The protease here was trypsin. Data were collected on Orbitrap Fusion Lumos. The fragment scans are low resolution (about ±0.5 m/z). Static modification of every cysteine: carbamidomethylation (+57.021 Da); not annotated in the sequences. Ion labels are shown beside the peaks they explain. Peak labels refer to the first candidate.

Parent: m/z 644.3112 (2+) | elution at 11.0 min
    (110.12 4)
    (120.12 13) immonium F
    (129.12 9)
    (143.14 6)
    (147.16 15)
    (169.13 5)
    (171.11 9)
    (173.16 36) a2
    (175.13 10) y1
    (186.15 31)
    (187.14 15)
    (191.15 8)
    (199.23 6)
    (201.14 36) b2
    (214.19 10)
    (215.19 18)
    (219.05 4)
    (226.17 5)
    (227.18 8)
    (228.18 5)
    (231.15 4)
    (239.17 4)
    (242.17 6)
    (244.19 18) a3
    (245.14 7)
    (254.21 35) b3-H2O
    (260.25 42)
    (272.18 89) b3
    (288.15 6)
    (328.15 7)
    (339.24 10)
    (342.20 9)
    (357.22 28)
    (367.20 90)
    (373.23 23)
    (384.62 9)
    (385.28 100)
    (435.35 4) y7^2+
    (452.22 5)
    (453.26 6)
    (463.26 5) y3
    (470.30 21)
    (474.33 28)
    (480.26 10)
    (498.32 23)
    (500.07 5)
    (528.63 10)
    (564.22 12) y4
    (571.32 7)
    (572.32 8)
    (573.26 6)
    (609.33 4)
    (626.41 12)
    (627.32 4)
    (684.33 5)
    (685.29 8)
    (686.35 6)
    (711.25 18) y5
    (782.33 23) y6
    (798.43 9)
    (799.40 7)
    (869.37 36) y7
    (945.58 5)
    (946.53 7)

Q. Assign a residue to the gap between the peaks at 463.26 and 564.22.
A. gap=100.96; residue=threonine (T); residue mass=101.05

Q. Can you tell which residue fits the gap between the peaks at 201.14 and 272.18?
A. Peak-to-peak difference 71.04; matches alanine (A), residue mass 71.04.

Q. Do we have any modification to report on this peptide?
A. The answer is no.

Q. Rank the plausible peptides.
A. SLAFSAFTQCR
Est. probability: 99%

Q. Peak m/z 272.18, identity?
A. m/z 272.18: b3, the first 3 residues (SLA), charge 1+.

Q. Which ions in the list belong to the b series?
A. b2 and b3.